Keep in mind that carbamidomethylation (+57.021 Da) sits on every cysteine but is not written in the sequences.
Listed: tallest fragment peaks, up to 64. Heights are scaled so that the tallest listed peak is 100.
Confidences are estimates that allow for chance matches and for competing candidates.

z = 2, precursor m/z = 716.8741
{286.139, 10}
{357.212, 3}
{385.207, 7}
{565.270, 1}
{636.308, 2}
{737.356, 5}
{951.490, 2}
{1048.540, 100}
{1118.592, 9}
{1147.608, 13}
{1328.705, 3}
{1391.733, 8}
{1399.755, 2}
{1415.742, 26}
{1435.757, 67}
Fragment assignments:
565.270	y4
636.308	y5 +A
737.356	y6 +T
951.490	y7 +K(hib)
1048.540	y8 +P
1147.608	y9 +V
286.139	b3 +ADV
385.207	b4 +V
357.212	a4
Proposed sequence: ADVVPK(hib)TAENFR - 90%
Formula: C63H101N17O21
Calculated mass: 1431.7358 Da
Bonds covered: 6 of 11
Order taken from the database: A1-V3, E9-R12

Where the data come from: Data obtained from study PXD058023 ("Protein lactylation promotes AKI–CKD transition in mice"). Species of origin: Mus musculus. Sample details: material: kidney. Digestion of the proteins employed trypsin. The measurements were made on timsTOF Pro. Fragment m/z values are singly charged equivalents where a charge could be assigned, and as recorded otherwise.